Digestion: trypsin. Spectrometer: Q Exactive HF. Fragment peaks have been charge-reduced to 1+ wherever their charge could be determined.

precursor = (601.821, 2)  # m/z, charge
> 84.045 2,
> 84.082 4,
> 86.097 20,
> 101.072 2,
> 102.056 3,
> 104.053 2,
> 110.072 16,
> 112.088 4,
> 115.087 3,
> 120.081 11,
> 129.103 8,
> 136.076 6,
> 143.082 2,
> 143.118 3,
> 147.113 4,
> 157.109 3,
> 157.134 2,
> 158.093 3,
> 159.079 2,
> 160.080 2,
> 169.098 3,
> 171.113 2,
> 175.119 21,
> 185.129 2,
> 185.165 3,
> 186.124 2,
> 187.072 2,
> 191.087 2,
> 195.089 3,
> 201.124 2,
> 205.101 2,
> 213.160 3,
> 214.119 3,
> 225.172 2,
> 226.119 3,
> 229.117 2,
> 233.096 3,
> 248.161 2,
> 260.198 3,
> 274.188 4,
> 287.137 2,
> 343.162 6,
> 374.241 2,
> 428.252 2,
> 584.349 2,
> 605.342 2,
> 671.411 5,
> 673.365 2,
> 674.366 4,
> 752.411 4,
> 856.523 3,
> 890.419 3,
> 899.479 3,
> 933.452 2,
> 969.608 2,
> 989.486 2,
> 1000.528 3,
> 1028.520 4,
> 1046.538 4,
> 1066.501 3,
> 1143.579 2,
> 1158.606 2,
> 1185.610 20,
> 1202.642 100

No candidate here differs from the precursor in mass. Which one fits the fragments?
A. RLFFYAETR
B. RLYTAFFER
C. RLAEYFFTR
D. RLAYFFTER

Option B, RLYTAFFER.

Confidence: 99%
Ions assigned:
- Imm-E-H2O, 84.045
- Imm-L/I, 86.097
- Imm-E, 102.056
- Imm-R-NH3, 112.088
- Imm-F, 120.081
- Imm-Y, 136.076
- y1-H2O, 157.109
- y1-NH3, 158.093
- y1, 175.119
- y2-NH3, 287.137
- b5, 605.342
- b6, 752.411
- b7, 899.479
- y7, 933.452
- a8, 1000.528
- b8, 1028.520
- y8, 1046.538
- parent, 1202.642